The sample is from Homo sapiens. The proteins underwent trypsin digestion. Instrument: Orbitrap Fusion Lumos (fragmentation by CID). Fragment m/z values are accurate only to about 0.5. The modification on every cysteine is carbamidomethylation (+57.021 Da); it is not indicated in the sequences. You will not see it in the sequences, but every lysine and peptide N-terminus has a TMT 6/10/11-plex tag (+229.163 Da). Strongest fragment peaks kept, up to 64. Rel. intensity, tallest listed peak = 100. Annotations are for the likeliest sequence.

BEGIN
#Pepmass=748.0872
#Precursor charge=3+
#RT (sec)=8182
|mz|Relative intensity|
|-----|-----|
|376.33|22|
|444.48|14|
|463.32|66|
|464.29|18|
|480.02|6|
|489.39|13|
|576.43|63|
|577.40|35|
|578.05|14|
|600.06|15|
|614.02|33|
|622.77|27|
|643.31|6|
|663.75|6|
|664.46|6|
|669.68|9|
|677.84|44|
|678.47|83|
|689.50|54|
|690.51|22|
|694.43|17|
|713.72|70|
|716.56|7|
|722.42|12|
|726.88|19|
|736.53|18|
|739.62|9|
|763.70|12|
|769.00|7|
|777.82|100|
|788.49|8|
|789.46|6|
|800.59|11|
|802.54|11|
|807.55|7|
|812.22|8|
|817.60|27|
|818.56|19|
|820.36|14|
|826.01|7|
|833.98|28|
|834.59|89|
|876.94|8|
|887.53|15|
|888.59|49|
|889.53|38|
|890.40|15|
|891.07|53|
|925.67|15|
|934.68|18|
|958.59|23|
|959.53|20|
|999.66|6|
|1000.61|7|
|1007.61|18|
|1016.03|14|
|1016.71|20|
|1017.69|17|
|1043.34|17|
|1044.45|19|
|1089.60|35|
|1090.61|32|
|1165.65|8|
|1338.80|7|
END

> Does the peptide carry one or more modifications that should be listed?
None to report.

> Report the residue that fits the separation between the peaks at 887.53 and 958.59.
gap=71.06; residue=alanine (A); residue mass=71.04

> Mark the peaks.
{"y(1)": 376.33, "y(2)": 463.32, "y(3)": 576.43, "y(4)": 689.50, "y(5)": 817.60, "y(6)": 888.59, "y(7)": 1016.71, "y(9)++": 643.31, "y(10)++": 678.47, "b(5)": 788.49, "b(6)": 887.53, "b(7)": 958.59, "b(8)": 1089.60, "b(9)++": 614.02, "b(10)++": 677.84, "b(11)++": 713.72, "b(13)++": 833.98, "y(5)-NH3": 800.59, "y(7)-NH3": 999.66, "y(10)-NH3": 1338.80, "y(12)++ or b(12)++": 777.82, "y(2) isotope": 464.29, "y(4) isotope": 690.51, "y(7) isotope": 1017.69}

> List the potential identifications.
GLECVVAMHQAQLISK
Estimated confidence: very high, 99%

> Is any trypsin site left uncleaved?
It has none.

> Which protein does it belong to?
Eukaryotic translation initiation factor 5 (EIF5, P55010), residues 317 to 332.